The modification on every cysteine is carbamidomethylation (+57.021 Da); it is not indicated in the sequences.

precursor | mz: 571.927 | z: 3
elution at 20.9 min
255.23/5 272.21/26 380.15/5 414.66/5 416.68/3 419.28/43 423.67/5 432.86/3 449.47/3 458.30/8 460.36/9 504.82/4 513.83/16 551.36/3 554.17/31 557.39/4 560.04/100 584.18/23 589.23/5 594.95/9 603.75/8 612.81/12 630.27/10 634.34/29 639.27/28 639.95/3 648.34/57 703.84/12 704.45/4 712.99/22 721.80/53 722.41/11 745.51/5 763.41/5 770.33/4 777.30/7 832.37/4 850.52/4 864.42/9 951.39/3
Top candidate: RSSEESTSSESGAFPR
Certainty: 99%
Calculated monoisotopic mass: 1712.7602 Da | Intensity explained: 60% | Neutral mass: 1712.759 Da
Ions assigned: {"y(2)": 272.21, "y(3)": 419.28, "y(6)": 634.34, "y(7)": 763.41, "y(8)": 850.52, "b(5)": 589.23, "b(7)": 777.30, "b(8)": 864.42, "b(8)(2+)": 432.86, "b(9)": 951.39, "b(11)(2+)": 584.18, "b(12)(2+)": 612.81, "b(13)(2+)": 648.34, "b(14)(2+)": 721.80, "y(2)-NH3": 255.23, "y(8)-H2O(2+)": 416.68, "b(8)-H2O(2+)": 423.67, "b(12)-H2O(2+)": 603.75, "b(13)-H2O(2+)": 639.27, "b(14)-H2O(2+)": 712.99, "b(4) or y(9)-H2O(2+)": 460.36}

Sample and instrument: This sample is of Arabidopsis thaliana origin. Conditions of this sample: material: recombinant phototropin2 protein. Proteolysis was carried out with trypsin. Instrument: LTQ Orbitrap (fragmentation by CID). Fragment m/z values are accurate only to about 0.5.